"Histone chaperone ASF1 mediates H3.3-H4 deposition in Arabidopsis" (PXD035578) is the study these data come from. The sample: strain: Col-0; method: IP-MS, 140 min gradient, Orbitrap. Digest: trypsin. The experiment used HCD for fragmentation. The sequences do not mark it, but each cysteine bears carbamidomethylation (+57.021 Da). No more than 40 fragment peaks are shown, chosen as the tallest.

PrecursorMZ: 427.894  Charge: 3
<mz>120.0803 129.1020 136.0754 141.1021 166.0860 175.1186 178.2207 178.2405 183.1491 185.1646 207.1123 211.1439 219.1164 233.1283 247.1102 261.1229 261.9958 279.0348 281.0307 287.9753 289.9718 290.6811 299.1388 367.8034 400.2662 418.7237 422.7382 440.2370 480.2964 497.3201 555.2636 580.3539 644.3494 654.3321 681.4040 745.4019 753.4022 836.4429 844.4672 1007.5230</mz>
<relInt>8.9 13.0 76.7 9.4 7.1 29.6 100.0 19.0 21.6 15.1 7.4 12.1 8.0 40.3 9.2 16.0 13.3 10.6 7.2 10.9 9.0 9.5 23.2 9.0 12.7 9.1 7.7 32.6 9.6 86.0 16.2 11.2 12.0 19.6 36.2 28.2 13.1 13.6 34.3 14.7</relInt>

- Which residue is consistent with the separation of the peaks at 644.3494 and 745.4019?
  gap=101.0525; residue=threonine (T); residue mass=101.0477

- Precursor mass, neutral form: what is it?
  First m/z − 1.00728, then × 3: 1280.660 Da.

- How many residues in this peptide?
  It contains 10 residues.

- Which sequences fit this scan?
  IPYYTM[Oxidation]PPKR, probability 99%

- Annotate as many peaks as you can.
  Y immonium (136.0754), y(1) (175.1186), a(2) (183.1491), b(2) (211.1439), y(3) (400.2662), y(4)-NH3 (480.2964), y(4) (497.3201), y(5)-CH4SO (580.3539), y(5) (644.3494), y(6)-CH4SO (681.4040), y(6) (745.4019), y(7)-CH4SO (844.4672), y(8)-CH4SO (1007.5230)